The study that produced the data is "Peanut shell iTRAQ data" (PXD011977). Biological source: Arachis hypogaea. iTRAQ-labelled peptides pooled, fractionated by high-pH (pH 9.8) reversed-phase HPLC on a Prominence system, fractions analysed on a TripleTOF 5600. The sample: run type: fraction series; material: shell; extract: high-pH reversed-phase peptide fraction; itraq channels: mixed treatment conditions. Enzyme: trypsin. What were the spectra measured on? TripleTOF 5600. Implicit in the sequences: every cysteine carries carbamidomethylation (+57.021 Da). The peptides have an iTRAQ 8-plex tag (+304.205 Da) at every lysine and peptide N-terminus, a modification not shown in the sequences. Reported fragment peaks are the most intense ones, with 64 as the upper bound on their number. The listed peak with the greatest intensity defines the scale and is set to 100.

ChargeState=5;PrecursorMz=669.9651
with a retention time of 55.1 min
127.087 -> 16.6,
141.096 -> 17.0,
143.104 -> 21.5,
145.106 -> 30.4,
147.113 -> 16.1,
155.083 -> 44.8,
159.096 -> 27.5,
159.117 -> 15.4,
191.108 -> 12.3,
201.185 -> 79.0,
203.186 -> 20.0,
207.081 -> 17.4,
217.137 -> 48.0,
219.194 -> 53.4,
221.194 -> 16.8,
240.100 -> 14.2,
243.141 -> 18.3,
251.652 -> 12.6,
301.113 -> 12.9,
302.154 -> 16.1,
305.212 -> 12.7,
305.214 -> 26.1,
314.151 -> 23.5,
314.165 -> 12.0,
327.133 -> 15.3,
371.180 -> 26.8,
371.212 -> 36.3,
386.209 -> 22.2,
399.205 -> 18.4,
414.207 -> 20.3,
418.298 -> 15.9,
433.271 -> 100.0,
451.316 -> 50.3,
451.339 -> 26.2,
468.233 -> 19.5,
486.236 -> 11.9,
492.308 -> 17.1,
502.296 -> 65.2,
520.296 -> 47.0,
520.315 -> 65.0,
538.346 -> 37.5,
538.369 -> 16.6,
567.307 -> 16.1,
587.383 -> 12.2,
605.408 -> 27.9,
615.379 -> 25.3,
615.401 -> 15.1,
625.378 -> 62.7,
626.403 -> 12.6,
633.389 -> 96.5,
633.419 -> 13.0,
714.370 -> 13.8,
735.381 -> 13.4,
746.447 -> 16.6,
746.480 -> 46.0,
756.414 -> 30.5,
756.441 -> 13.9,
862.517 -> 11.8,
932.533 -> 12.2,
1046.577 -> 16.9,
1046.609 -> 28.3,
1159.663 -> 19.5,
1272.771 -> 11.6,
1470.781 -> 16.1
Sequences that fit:
- QSLIN[+0.9840]AGGIIEQSFLPGPFSVEMSSK	95%
Precursor mass error: +3.1 ppm
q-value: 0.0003
Source protein: Lipoxygenase (Ahy_A09g045487, A0A445BMH5)
Measured neutral mass: 3344.789 Da
Stretches of unproven order: N5-A6, E11-L15, P16-E22
Fragment ions:
| m/z | ion |
|---|---|
| 301.113 | int N[+0.9840]AGG |
| 305.212 | tag ion |
| 399.205 | int PGPF |
| 433.271 | b1 |
| 451.316 | y1 |
| 486.236 | int PGPFS |
| 492.308 | a2 |
| 502.296 | b2-18 |
| 520.296 | b2 |
| 538.346 | y2 |
| 615.379 | b3-18 |
| 625.378 | y3 |
| 633.389 | b3 |
| 735.381 | y11^2 |
| 746.480 | b4 |
| 756.414 | y4 |
| 932.533 | b6 |
| 1046.577 | b8 |
| 1159.663 | b9 |
| 1272.771 | b10 |